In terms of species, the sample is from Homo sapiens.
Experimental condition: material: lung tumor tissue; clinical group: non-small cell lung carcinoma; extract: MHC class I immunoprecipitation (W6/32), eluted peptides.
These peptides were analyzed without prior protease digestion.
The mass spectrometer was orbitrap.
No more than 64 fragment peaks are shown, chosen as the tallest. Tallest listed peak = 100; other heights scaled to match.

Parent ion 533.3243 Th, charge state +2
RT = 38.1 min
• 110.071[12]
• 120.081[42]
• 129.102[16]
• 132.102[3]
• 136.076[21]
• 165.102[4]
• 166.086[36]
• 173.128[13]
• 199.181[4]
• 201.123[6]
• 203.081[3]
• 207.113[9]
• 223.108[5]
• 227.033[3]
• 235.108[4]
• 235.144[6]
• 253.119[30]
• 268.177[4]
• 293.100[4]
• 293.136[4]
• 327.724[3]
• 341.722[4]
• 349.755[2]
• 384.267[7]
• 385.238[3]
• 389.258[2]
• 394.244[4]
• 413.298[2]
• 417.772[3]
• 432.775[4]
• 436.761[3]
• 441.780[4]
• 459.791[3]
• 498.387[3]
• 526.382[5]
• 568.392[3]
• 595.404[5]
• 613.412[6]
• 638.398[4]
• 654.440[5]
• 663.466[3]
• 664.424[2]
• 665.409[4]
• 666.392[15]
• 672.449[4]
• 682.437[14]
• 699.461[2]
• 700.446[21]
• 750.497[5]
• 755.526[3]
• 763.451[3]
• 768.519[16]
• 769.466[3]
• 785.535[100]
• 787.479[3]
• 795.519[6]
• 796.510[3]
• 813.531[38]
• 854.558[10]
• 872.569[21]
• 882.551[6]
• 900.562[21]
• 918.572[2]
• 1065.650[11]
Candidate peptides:
1) KRKISSLSF (99%)
Modifications: none; Calculated monoisotopic mass: 1064.6342 Da; Error: -0.2 ppm; Share of listed intensity explained: 64%; Cleavages seen: 6 of 8; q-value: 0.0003; From protein: Protein FAM50A (FAM50A, Q14320); Location: 114-122; Neutral mass: 1064.634 Da; Stretches of unproven order: K1-K3
Interpreted peaks:
• 110.071[12] [unknown]
• 120.081[42] [imm F]
• 129.102[16] [unknown]
• 132.102[3] [unknown]
• 136.076[21] [unknown]
• 165.102[4] [unknown]
• 166.086[36] [y1]
• 173.128[13] [internal IS-28]
• 199.181[4] [unknown]
• 201.123[6] [internal IS]
• 203.081[3] [unknown]
• 207.113[9] [unknown]
• 223.108[5] [unknown]
• 227.033[3] [unknown]
• 235.108[4] [y2-18]
• 235.144[6] [unknown]
• 253.119[30] [y2]
• 268.177[4] [b2-17]
• 293.100[4] [unknown]
• 293.136[4] [unknown]
• 327.724[3] [unknown]
• 341.722[4] [b6-18(2+)]
• 349.755[2] [unknown]
• 384.267[7] [unknown]
• 385.238[3] [unknown]
• 389.258[2] [unknown]
• 394.244[4] [unknown]
• 413.298[2] [b3]
• 417.772[3] [unknown]
• 432.775[4] [unknown]
• 436.761[3] [unknown]
• 441.780[4] [b8-18(2+)]
• 459.791[3] [unknown]
• 498.387[3] [a4]
• 526.382[5] [b4]
• 568.392[3] [unknown]
• 595.404[5] [b5-18]
• 613.412[6] [b5]
• 638.398[4] [unknown]
• 654.440[5] [unknown]
• 663.466[3] [unknown]
• 664.424[2] [unknown]
• 665.409[4] [unknown]
• 666.392[15] [unknown]
• 672.449[4] [a6]
• 682.437[14] [b6-18]
• 699.461[2] [unknown]
• 700.446[21] [b6]
• 750.497[5] [unknown]
• 755.526[3] [unknown]
• 763.451[3] [unknown]
• 768.519[16] [unknown]
• 769.466[3] [unknown]
• 785.535[100] [a7]
• 787.479[3] [unknown]
• 795.519[6] [b7-18]
• 796.510[3] [b7-17]
• 813.531[38] [b7]
• 854.558[10] [unknown]
• 872.569[21] [a8]
• 882.551[6] [b8-18]
• 900.562[21] [b8]
• 918.572[2] [unknown]
• 1065.650[11] [unknown]